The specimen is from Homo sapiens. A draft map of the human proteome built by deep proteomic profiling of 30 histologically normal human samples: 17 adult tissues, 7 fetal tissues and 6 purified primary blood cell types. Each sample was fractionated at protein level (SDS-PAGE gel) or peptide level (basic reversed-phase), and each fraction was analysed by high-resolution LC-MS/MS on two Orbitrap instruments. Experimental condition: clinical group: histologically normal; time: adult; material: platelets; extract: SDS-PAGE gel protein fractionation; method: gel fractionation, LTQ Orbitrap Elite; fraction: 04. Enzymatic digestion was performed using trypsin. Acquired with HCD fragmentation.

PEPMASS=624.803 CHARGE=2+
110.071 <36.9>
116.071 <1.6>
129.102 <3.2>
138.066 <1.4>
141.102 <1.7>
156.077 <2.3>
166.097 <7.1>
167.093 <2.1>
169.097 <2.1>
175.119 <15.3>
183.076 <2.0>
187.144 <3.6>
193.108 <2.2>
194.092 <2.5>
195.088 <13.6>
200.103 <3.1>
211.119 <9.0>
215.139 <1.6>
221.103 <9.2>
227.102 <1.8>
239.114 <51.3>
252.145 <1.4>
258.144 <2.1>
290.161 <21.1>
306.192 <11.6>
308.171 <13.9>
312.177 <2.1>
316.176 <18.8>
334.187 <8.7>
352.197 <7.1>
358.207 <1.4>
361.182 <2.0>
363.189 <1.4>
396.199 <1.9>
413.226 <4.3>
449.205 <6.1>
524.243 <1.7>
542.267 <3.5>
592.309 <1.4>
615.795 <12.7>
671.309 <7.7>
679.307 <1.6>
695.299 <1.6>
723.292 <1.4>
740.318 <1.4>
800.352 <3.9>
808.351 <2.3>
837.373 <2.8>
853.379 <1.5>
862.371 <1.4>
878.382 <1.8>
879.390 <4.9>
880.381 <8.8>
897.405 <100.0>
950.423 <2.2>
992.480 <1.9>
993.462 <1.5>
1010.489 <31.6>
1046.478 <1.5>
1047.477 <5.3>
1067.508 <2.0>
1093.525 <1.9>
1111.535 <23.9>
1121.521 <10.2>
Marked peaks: 175.119 = y1 +R | 312.177 = y2 +H | 413.226 = y3 +T | 542.267 = y4 +E | 671.309 = y5 +E | 800.352 = y6 +E | 897.405 = y7 +P | 449.205 = y7²⁺ | 1010.489 = y8 +I | 1111.535 = y9 +T | 239.114 = b2 +HT | 352.197 = b3 +I | 396.199 = y3-NH3 | 879.390 = y7-H2O | 880.381 = y7-NH3 | 992.480 = y8-H2O | 993.462 = y8-NH3 | 1093.525 = y9-H2O | 221.103 = b2-H2O | 334.187 = b3-H2O | 211.119 = a2 | 615.795 = precursor-H2O²⁺ | 187.144 = int TI-CO | 215.139 = int TI | 227.102 = int PE | 723.292 = int PEEETH | 110.071 = immonium H
Peptide call: HTIPEEETHR [99%]
Modified residues: none
Calculated monoisotopic mass: 1247.5895 Da
Explained intensity: 70%
Backbone bonds with an ion: 9 of 9
From protein: Protein unc-13 homolog D (UNC13D, Q70J99)
Protein positions: 163-172